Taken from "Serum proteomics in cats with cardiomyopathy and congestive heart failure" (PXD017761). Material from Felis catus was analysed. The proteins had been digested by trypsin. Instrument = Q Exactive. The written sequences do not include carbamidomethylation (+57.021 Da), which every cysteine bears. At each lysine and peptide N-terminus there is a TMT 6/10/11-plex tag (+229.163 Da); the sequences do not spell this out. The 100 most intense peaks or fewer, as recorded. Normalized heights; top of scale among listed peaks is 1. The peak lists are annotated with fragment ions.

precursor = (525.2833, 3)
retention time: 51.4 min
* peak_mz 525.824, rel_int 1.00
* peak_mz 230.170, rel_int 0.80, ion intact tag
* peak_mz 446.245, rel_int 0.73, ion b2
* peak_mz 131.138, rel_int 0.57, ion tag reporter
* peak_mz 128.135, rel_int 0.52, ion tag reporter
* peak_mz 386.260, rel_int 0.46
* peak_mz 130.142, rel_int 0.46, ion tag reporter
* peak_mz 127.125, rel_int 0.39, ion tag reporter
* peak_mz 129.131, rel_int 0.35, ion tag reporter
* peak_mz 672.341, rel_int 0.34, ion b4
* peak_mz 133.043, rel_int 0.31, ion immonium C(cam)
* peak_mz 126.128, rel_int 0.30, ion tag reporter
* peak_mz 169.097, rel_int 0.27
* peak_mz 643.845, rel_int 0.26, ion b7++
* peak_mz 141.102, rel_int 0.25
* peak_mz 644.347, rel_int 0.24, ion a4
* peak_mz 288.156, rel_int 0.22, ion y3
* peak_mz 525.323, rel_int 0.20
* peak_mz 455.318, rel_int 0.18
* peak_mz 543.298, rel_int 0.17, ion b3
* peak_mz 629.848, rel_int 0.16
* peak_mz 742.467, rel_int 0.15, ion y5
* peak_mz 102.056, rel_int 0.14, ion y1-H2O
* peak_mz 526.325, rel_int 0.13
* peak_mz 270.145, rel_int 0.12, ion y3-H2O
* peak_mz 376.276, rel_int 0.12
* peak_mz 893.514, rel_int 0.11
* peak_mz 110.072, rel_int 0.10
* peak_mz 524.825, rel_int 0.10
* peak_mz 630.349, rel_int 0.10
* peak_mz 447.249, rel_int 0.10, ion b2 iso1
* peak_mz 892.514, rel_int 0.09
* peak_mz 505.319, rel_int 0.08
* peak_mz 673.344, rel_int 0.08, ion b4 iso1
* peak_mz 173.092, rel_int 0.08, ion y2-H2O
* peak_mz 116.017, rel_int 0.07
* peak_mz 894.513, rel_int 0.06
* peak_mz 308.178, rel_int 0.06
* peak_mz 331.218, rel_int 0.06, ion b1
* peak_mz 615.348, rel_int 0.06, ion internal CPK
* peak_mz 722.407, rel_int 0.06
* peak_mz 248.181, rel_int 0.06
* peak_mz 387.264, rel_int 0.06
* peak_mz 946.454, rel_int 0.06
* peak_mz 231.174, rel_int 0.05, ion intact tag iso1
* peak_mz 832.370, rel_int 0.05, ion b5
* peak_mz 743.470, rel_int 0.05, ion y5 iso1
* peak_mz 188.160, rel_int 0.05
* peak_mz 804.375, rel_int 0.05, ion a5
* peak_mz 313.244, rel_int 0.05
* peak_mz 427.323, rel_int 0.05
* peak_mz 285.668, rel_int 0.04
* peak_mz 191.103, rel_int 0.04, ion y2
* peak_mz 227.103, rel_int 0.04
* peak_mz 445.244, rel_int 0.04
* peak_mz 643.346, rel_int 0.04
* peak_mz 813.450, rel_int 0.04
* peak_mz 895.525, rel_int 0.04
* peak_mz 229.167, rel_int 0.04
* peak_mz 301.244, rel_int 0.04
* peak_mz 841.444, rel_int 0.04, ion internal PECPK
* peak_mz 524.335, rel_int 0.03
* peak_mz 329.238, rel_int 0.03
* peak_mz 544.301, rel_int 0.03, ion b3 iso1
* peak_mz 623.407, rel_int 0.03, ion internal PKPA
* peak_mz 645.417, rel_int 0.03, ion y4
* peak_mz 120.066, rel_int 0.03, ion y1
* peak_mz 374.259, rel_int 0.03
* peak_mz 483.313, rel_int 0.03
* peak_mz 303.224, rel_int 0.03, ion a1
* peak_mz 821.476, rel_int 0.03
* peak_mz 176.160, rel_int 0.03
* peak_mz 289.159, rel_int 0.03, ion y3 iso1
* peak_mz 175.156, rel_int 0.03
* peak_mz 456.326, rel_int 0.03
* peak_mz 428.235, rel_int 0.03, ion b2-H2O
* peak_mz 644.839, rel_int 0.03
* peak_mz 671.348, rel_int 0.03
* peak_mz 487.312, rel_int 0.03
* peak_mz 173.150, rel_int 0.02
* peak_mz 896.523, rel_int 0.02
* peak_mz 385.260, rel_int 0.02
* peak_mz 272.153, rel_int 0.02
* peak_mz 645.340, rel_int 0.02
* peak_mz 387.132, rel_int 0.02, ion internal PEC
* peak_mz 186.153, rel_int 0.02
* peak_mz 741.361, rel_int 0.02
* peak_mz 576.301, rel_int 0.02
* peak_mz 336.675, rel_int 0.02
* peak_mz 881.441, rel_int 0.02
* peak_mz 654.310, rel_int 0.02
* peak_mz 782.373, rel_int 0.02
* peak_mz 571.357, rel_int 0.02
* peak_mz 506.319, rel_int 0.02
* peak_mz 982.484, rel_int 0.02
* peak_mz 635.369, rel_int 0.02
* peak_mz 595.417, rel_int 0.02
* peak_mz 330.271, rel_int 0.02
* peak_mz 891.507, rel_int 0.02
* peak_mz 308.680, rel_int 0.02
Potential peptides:
1) TDPECPKPAT (99%)
Mods: only the fixed ones; Precursor mass error: +3.6 ppm; Matched intensity: 58%; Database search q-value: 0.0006; From protein: Complement C3 (C3, A0ABI8ASK7); Location: 659-668; Measured neutral mass: 1572.828 Da